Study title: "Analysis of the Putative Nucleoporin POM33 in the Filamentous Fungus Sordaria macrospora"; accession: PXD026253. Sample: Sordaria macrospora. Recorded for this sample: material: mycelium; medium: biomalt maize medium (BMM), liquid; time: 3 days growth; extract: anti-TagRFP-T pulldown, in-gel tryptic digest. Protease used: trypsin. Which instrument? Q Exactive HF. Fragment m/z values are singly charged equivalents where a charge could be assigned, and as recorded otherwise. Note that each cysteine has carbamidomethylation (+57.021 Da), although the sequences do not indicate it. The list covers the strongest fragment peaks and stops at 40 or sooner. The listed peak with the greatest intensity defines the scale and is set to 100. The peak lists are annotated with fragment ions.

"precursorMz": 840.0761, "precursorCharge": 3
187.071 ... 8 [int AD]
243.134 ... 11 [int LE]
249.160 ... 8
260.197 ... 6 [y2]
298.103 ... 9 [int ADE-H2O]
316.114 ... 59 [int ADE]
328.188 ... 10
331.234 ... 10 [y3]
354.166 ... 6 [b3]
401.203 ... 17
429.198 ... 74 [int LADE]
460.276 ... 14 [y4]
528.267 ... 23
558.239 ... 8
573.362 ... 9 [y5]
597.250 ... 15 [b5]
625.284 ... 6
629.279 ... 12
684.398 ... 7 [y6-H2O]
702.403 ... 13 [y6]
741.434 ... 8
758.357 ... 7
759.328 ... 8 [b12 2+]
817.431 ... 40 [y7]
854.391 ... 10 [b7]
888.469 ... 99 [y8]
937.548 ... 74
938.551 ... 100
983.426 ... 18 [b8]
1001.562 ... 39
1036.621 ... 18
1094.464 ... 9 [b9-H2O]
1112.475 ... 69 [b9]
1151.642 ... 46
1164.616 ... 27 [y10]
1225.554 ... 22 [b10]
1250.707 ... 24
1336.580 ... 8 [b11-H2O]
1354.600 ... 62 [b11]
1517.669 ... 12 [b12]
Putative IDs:
#1 (pyro)-QLENEKEEELEYLADEIEALK (firm, 99%)
Modifications: cyclisation to pyroglutamate on the N-terminus | Chemical formula: C110H172N24O43 | Theoretical neutral mass: 2517.2010 Da | Precursor error: +2.2 ppm | Backbone bonds with an ion: 15 of 20 | Organism: Sordaria macrospora | Order taken from the database: Q1-E3, N4-E5, K6-E7, L20-K21